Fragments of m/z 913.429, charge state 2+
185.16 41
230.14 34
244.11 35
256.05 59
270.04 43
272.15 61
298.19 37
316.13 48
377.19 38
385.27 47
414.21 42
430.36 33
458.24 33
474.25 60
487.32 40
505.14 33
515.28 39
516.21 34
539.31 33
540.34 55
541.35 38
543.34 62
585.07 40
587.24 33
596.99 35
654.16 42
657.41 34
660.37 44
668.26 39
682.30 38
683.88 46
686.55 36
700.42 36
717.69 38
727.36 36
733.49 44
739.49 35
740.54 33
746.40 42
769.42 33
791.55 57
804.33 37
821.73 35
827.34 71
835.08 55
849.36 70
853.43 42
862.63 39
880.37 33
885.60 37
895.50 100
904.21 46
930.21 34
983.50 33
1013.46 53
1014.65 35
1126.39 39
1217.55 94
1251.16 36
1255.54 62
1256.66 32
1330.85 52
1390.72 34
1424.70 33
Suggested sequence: IAAEWEIADADTKETY
Confidence in the match: 99%
Modifications: none | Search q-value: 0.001 | Cleavage: one end was not made by the enzyme | Order not shown by the fragments: I1-A2, A8-D9, A10-T12, K13-Y16
Peaks accounted for: 540.34 = y4, 827.34 = y7, 1013.46 = y9, 1126.39 = y10, 1255.54 = y11, 185.16 = b2, 256.05 = b3, 385.27 = b4, 700.42 = b6, 682.30 = b6-H2O, 904.21 = precursor-H2O++, 1014.65 = y9 iso1, 1256.66 = y11 iso1

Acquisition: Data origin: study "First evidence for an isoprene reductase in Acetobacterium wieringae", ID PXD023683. Sample conditions: organism: enrichment culture (Acetobacterium wieringae and Comamonas sp.); material: cells; medium: H2/bicarbonate minimal medium; treatment: no isoprene; time: 10 days. Peptides were produced with trypsin as the protease. The mass spectrometer used was Orbitrap Fusion Lumos, with HCD as the fragmentation method. Expect fragment mass errors of up to 0.5 m/z.